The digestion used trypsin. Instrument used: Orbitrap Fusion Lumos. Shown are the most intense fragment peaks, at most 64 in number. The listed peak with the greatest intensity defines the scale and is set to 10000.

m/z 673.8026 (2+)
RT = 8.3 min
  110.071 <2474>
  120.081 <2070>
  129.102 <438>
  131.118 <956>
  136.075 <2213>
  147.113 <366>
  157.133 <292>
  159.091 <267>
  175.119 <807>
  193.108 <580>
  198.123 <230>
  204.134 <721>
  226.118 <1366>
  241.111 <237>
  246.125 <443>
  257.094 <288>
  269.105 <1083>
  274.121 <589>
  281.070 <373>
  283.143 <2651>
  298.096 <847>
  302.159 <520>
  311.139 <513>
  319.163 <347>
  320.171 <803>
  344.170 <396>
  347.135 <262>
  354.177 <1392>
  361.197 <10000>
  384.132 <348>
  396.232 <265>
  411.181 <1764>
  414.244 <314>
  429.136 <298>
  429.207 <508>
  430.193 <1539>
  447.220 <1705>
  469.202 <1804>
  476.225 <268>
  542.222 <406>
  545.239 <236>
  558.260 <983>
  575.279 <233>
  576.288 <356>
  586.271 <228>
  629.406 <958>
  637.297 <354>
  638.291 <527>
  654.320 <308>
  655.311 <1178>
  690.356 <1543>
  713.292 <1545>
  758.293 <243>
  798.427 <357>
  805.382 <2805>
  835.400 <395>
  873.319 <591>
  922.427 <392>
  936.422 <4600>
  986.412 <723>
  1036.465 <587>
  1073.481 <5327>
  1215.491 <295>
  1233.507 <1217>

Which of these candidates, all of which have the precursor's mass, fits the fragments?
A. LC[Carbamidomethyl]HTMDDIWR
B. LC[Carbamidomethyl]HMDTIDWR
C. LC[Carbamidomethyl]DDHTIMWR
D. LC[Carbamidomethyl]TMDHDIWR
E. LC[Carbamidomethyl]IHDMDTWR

B - LC[Carbamidomethyl]HMDTIDWR. Matching b and y ions: 10 for A, 13 for B, 6 for C, 8 for D and 6 for E.

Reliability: confident
What each peak is: 110.071 imm. H, 159.091 imm. W, 175.119 y1, 241.111 internal HM-CO, 246.125 a2, 269.105 internal HM, 274.121 b2, 298.096 internal C[Carbamidomethyl]H, 344.170 y2-NH3, 361.197 y2, 384.132 internal HMD, 411.181 b3, 429.136 internal C[Carbamidomethyl]HM, 476.225 y3, 542.222 b4, 690.356 y5, 758.293 b6, 805.382 y6, 936.422 y7, 986.412 b8, 1073.481 y8, 1215.491 y9-H2O, 1233.507 y9